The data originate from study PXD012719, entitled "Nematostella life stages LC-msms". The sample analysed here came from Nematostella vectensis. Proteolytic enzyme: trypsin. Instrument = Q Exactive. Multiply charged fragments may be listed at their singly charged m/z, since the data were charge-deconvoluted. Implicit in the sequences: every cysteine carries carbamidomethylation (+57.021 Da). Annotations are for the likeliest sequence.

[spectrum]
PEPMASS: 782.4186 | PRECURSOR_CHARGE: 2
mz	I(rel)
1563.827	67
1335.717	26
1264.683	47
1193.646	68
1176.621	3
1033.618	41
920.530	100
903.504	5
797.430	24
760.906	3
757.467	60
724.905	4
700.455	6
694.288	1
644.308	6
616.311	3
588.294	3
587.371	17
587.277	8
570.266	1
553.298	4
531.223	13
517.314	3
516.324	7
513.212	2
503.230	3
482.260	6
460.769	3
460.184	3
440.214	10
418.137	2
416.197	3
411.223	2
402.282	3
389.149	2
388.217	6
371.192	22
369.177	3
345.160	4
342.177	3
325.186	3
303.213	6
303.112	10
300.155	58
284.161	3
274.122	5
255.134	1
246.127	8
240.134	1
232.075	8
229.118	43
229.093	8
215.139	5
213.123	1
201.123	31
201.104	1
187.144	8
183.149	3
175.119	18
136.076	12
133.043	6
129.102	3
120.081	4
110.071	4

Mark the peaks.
{"y1": 175.119, "y2": 303.213, "y3": 402.282, "y4": 516.324, "y7": 757.467, "y8": 920.530, "y8^2": 460.769, "y9": 1033.618, "y9^2": 517.314, "y10": 1193.646, "y11": 1264.683, "y12": 1335.717, "y13^2": 724.905, "b2": 229.118, "b3": 300.155, "b4": 371.192, "b5": 531.223, "b6": 644.308, "y8-17": 903.504, "y10-17": 1176.621, "b5-18": 513.212, "a2": 201.123, "a5": 503.230, "a6": 616.311, "parent": 1563.827, "int. AC": 232.075, "int. CI-28": 246.127, "int. CI": 274.122, "int. AAC": 303.112, "int. ACI": 345.160, "int. LAAC": 416.197, "immonium C(cam)": 133.043, "immonium Y": 136.076}

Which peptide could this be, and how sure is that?
DLAACIYGLANVKR [near certain, 99%]

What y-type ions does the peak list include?
y1, y2, y3, y4, y7, y8, y9, y10, y11, y12 and y13.

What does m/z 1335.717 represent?
The signal at m/z 1335.717 is annotated y12: the last 12 residues (AACIYGLANVKR), charge 1+.

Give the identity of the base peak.
m/z: 920.530 | Ion: y8 | Description: the last 8 residues (YGLANVKR), charge 1+